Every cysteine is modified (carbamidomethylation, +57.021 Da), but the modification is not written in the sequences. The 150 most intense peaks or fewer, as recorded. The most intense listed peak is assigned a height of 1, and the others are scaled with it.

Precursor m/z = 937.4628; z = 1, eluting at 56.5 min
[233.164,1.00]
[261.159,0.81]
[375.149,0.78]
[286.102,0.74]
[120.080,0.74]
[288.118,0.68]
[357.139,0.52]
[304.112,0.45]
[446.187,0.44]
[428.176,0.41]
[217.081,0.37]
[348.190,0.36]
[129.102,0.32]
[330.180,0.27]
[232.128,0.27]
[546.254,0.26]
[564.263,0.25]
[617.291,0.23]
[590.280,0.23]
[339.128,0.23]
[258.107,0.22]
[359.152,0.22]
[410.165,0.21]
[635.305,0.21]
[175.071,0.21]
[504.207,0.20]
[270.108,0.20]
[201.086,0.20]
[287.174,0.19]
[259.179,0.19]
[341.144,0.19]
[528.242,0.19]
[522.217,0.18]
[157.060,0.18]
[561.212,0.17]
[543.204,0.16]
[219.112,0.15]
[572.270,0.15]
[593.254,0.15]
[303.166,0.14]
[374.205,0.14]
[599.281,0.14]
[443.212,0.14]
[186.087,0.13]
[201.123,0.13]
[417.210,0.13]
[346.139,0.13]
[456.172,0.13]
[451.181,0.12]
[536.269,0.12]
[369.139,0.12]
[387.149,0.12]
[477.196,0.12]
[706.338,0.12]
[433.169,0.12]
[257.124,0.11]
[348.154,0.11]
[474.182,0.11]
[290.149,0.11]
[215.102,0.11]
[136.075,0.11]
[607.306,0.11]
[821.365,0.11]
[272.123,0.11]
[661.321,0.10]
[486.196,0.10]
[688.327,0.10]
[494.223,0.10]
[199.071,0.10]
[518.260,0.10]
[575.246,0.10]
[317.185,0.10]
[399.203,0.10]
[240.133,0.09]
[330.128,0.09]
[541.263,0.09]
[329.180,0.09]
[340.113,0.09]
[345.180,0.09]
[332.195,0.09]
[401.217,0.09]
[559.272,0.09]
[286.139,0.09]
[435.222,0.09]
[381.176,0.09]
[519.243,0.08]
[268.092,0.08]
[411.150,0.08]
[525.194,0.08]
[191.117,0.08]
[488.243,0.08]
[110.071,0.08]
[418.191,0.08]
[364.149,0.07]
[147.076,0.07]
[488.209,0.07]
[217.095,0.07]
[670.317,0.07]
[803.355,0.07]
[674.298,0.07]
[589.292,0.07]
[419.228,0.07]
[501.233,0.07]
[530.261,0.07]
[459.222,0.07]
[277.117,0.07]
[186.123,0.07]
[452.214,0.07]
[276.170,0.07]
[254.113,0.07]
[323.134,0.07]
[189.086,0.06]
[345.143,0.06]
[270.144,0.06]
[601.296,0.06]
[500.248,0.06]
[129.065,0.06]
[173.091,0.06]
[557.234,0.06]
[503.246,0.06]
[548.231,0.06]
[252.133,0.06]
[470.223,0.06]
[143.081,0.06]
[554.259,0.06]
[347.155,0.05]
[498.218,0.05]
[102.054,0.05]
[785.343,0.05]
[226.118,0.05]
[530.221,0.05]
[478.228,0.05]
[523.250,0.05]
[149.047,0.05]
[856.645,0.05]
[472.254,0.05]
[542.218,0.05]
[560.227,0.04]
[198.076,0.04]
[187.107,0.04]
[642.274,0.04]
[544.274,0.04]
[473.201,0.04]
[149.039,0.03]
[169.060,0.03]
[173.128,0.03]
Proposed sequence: FLSSEAANV
Certainty: 99%
Modifications: none | Molecular formula: C41H64N10O15 | Monoisotopic mass: 936.4553 Da | Intensity explained: 42% | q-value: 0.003 | Precursor neutral mass: 936.456 Da
Peak identities: immonium E at 102.05 | immonium F at 120.08 | y2 at 232.13 | a2 at 233.16 | EAA-H2O internal at 254.11 | AAN internal at 257.12 | b2 at 261.16 | SEA-H2O internal at 270.11 | EAA internal at 272.12 | SSE-H2O internal at 286.10 | SEA internal at 288.12 | y3 at 303.17 | SSE internal at 304.11 | b3 at 348.19 | SEAA internal at 359.15 | y4 at 374.21 | SSEA internal at 375.15 | b4-H2O at 417.21 | b4 at 435.22 | y5 at 503.25 | a5 at 536.27 | b5-H2O at 546.25 | b5 at 564.26 | y6-H2O at 572.27 | y6 at 590.28 | a6 at 607.31 | b6-H2O at 617.29 | b6 at 635.31 | b7-H2O at 688.33 | b7 at 706.34 | b8-NH3 at 803.36

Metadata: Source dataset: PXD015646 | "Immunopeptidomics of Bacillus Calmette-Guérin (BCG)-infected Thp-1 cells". Conditions of this sample: organism: Homo sapiens infected with Mycobacterium bovis BCG; strain: THP-1; material: macrophage-like cells (PMA-differentiated); treatment: infection with BCG-GFP; extract: HLA class I-bound peptides (W6/32 immunoprecipitation); fraction: pooled even HPLC fractions. No protease step here; the peptides were measured undigested. Instrument | Orbitrap Fusion Lumos.